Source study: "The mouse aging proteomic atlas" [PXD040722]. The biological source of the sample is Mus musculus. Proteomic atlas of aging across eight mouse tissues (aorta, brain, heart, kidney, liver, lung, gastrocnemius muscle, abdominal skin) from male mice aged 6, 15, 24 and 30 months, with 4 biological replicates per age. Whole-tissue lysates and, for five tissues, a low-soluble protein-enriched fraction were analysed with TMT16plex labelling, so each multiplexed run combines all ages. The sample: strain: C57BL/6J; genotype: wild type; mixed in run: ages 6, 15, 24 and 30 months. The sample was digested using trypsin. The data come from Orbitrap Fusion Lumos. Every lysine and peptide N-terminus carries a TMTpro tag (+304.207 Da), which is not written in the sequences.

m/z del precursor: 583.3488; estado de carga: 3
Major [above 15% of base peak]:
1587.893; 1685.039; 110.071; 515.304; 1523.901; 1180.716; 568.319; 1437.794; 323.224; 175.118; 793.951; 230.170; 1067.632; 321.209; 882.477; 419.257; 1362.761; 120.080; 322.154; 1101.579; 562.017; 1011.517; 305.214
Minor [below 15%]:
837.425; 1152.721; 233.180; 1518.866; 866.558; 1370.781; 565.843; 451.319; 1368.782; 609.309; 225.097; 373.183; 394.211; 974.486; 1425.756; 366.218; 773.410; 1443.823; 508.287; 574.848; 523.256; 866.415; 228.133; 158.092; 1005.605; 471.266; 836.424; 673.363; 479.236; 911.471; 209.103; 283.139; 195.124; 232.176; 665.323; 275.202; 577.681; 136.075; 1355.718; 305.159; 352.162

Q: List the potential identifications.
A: KEGGSLPPQAR (near certain, 99%)

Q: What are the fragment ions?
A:
158.092	y1-17
175.118	y1
305.214	cleaved tag
471.266	y4
568.319	y5
866.558	b2
882.477	y9
1011.517	y10
1067.632	b5
1152.721	a6
1180.716	b6

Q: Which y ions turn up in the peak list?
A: y1, y4, y5, y9 and y10.

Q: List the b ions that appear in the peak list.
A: b2, b5 and b6.

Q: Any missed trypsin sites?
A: 1; cleavage was missed after K1.

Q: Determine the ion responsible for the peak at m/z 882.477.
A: m/z 882.477 is due to y9, that is, the last 9 residues (GGSLPPQAR), charge 1+.